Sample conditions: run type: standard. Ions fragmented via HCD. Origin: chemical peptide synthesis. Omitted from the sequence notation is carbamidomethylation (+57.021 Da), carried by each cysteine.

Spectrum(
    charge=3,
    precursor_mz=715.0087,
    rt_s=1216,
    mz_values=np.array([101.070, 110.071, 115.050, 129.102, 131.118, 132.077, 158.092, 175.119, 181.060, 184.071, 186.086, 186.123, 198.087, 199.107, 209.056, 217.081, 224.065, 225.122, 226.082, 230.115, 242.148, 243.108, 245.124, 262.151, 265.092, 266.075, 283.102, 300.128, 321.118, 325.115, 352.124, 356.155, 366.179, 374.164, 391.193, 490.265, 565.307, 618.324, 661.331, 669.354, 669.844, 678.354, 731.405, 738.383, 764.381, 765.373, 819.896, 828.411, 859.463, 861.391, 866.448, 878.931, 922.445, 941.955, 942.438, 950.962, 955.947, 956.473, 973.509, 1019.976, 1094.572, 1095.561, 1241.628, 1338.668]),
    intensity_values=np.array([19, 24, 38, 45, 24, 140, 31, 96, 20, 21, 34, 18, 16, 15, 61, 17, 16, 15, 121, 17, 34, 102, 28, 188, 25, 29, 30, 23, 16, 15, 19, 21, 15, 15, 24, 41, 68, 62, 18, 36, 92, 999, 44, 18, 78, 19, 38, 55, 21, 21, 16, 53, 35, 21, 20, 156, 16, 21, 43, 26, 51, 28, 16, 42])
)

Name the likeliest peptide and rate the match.
1. NQGSTQGDPERNQLQVESR | 99%

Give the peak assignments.
y1	175.119
y2	262.151
y3	391.193
y4	490.265
y5	618.324
y6	731.405
y7	859.463
y8	973.509
y9++	565.307
y11++	678.354
y13++	764.381
y14++	828.411
y15++	878.931
y16++	922.445
y17++	950.962
b2	243.108
b3	300.128
y1-NH3	158.092
y2-NH3	245.124
y3-NH3	374.164
y8-NH3	956.473
y10-NH3	1241.628
y11-NH3	1338.668
y11-H2O++	669.354
y11-NH3++	669.844
y14-NH3++	819.896
y17-H2O++	941.955
y17-NH3++	942.438
b2-NH3	226.082
b3-NH3	283.102
int. QG	186.086
int. ES	217.081
int. TQ	230.115
int. QL	242.148
imm Q	101.070